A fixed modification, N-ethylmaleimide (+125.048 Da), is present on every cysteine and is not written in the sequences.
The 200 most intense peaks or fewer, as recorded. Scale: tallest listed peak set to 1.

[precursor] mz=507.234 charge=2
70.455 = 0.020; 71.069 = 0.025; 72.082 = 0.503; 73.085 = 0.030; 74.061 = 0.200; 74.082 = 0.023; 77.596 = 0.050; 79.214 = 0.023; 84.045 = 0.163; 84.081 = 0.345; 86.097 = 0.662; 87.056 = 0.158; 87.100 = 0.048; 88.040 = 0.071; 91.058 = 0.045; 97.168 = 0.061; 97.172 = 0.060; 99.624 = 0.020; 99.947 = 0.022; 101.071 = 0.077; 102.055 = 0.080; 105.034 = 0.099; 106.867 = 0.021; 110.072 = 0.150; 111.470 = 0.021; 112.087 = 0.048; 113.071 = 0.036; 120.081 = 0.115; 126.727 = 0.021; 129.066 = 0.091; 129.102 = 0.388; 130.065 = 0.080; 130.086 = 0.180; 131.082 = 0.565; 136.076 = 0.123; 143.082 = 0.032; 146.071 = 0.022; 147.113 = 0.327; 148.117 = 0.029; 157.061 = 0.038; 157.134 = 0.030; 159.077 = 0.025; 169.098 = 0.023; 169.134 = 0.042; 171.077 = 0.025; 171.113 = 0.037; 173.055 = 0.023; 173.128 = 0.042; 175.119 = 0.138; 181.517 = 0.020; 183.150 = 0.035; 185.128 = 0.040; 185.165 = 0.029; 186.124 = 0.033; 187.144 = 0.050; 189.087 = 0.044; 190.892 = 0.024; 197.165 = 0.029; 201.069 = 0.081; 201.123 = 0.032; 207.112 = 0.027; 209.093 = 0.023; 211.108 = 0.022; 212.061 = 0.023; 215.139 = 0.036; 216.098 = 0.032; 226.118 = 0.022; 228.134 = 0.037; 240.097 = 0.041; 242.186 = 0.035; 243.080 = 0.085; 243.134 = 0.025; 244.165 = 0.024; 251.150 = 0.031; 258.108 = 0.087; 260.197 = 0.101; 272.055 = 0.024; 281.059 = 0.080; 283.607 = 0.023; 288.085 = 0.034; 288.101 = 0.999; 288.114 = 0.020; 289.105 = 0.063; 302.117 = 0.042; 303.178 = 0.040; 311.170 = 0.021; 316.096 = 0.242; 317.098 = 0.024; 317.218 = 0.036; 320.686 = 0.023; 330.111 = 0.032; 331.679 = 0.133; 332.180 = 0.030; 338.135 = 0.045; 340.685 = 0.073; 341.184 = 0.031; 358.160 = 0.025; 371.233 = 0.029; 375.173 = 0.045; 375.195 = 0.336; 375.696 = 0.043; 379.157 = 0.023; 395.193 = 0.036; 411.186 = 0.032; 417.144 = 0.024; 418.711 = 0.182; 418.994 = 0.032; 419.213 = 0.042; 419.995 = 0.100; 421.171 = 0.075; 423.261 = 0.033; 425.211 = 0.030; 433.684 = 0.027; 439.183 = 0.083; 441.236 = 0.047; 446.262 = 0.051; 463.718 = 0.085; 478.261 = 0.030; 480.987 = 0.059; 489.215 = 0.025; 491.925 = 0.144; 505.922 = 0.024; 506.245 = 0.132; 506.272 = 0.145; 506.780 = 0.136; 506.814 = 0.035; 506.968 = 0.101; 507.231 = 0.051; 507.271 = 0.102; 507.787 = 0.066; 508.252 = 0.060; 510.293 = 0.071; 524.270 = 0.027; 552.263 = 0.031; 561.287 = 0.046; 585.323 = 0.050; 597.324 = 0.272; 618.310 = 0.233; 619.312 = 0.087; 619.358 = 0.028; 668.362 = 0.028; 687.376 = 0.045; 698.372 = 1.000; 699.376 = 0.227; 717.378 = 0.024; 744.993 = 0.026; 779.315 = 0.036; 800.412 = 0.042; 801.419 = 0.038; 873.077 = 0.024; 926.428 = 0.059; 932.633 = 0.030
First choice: SCTSSYIK
Estimated confidence: 99%
Monoisotopic mass: 1012.4535 Da; Share of listed intensity explained: 43%; Backbone bonds with an ion: 7 of 7; Protein: Tubulin-specific chaperone D (Tbcd, Q9VQ78); Precursor neutral mass: 1012.453 Da
Interpreted peaks:
  74.061 imm(T)
  84.081 imm(K-NH3)
  86.097 imm(L/I)
  87.100 imm(L/I) M+1
  129.102 y1-H2O
  130.086 y1-NH3
  136.076 imm(Y)
  147.113 y1
  148.117 y1 M+1
  242.186 y2-H2O
  260.197 y2
  288.101 a2
  289.105 a2 M+1
  316.096 b2
  317.098 b2 M+1
  338.135 internal-SSY
  340.685 y6-H2O 2+
  341.184 y6-H2O 2+ M+1
  417.144 b3
  423.261 y3
  439.183 internal-TSSY
  463.718 y7 2+
  507.231 p 2+
  510.293 y4
  597.324 y5
  698.372 y6
  699.376 y6 M+1
  926.428 y7

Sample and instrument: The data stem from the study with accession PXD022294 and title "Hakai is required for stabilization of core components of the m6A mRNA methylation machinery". Source species: Drosophila melanogaster. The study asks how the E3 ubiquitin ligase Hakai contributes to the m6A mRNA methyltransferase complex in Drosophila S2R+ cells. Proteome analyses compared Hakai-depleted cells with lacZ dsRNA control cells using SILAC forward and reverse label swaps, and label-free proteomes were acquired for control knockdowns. The sample: strain: S2R+; material: cells; genotype: control knockdown (lacZ dsRNA). Digestion: trypsin. The instrument was Q Exactive Plus, and the fragmentation method was HCD.